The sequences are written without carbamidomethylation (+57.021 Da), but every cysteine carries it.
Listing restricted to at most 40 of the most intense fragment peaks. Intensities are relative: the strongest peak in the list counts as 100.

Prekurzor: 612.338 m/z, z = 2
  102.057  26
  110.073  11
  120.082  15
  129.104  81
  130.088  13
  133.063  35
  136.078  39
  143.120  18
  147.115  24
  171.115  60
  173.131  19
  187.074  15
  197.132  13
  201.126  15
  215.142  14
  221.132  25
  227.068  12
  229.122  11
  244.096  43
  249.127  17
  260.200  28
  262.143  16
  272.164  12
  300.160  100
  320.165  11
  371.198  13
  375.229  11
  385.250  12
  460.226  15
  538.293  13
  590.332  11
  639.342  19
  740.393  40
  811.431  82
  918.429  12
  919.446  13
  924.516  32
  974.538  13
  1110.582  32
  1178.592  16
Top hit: LGEIATTYDLK [firm, 99%]
Modified residues: none
Molecular formula: C55H90N12O19
Taxon: Brochothrix thermosphacta
Precursor neutral mass: 1222.661 Da
Identified fragments: 147.115 y1+, 260.200 y2+, 375.229 y3+, 538.293 y4+, 639.342 y5+, 740.393 y6+, 811.431 y7+, 924.516 y8+, 1110.582 y10+, 171.115 b2+, 300.160 b3+, 129.104 y1-H2O+, 130.088 y1-NH3+, 143.120 a2+, 272.164 a3+, 187.074 internal GE, 201.126 internal DL-CO, 229.122 internal DL, 371.198 internal GEIA, 102.057 immonium E, 136.078 immonium Y

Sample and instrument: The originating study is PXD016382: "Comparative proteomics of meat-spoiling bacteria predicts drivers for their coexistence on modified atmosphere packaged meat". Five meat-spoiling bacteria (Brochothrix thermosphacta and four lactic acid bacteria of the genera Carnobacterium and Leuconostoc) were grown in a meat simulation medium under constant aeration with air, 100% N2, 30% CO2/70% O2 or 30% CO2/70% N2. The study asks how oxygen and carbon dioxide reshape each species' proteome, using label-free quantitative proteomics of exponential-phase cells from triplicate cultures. Experimental condition: material: bacterial cells; medium: meat simulation medium; time: exponential growth phase. Proteolytic enzyme: trypsin. Peptides were fragmented with HCD and the spectra were recorded on Q Exactive HF-X.